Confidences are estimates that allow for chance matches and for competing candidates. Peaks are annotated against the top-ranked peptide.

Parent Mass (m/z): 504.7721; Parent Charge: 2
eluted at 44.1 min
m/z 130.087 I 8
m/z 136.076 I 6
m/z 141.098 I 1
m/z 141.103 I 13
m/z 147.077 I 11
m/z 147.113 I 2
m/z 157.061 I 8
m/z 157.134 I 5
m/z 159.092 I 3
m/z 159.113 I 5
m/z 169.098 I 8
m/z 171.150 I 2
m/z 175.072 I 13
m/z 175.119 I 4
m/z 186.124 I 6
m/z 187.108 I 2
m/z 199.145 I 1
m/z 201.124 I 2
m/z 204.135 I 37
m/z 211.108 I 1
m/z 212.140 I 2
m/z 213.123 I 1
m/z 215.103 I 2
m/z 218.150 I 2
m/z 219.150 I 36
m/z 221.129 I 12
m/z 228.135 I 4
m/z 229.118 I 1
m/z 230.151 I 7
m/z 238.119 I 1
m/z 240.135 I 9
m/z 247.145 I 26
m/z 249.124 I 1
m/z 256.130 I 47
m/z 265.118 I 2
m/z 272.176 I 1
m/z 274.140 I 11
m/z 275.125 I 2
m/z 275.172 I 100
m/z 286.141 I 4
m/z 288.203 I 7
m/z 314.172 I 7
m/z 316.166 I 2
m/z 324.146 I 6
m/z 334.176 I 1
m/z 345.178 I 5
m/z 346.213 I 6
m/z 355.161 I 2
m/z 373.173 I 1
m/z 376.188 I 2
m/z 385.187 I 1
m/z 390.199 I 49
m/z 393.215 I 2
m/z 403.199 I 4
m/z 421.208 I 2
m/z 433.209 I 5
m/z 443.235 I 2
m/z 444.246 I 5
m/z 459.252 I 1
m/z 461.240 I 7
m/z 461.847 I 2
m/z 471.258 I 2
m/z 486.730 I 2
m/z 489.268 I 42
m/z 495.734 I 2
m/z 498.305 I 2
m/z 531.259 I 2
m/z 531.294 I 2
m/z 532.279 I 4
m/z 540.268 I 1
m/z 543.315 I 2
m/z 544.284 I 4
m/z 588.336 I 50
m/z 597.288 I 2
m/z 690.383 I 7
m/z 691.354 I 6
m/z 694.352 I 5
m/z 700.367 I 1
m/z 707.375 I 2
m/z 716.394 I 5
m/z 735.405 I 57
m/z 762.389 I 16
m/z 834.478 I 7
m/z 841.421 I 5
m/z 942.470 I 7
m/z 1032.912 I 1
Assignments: y1 +K(cam) 204.135 | y2 +A 275.172 | y3 +D 390.199 | y4 +V 489.268 | y5 +V 588.336 | y6 +F 735.405 | y7 +V 834.478 | b2 +SS 175.072 | b3 +V 274.140 | b4 +F 421.208 | y1-H2O 186.124 | y1-NH3 187.108 | y3-NH3 373.173 | y4-H2O 471.258 | b2-H2O 157.061 | b3-H2O 256.130 | b4-H2O 403.199 | a2 147.077 | a4 393.215 | int VV-CO 171.150 | int VV 199.145 | int VD 215.103 | int VF-CO 219.150 | int VF 247.145 | int VDA 286.141 | int VVD 314.172 | int SVF-H2O 316.166 | int SVF 334.176 | int VFV 346.213 | int FVVD 461.240
Candidate: SSVFVVDAK(cam) 75%
Neutral mass: 1007.530 Da

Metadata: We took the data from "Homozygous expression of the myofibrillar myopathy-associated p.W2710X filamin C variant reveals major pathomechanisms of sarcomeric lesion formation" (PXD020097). Derived from Mus musculus. Recorded for this sample: material: soleus muscle fiber sarcoplasm, laser-microdissected; extract: tryptic digest. Digestion: trypsin. These spectra were measured on Q Exactive.